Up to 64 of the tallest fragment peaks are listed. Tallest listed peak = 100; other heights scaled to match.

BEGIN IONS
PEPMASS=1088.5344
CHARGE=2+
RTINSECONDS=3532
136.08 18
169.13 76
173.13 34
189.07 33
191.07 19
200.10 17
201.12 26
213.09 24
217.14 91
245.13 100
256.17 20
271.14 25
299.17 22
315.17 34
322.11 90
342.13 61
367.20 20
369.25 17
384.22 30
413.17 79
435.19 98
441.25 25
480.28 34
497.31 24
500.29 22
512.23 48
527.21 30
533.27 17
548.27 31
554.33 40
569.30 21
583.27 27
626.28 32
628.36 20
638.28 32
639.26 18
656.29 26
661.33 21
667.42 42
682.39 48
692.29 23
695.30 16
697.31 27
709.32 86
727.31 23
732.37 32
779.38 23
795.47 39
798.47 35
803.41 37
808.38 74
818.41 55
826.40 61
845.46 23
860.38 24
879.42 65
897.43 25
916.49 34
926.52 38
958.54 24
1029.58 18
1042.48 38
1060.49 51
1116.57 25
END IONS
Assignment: SINPDEAVAYGAAVQAAILMGD (very high, 99%)
Mods: none | Formula: C94H150N24O33S | Monoisotopic mass: 2175.0518 Da | Precursor error: +1.1 ppm | Matched intensity: 51% | Stretches of unproven order: S1-I2, P4-E6, A7-V8, G11-V14, Q15-A17, G21-D22
Fragment assignments: y2 at 191.07, y3 at 322.11, y4 at 435.19, y5 at 548.27, y8 at 818.41, y12 at 1116.57, b2 at 201.12, b3 at 315.17, b6 at 656.29, b8 at 826.40, b9 at 897.43, b10 at 1060.49, b6-H2O at 638.28, b6-NH3 at 639.26, b7-H2O at 709.32, b8-H2O at 808.38, b9-H2O at 879.42, b10-H2O at 1042.48, a2 at 173.13, GAA internal at 200.10, AAI internal at 256.17, QAA internal at 271.14, AVQ internal at 299.17, PDE internal at 342.13, AAIL internal at 369.25, QAAI internal at 384.22, PDEA internal at 413.17, PDEAV internal at 512.23, imm. Y at 136.08

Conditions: Sample source (organism): Homo sapiens. Fragmentation | HCD.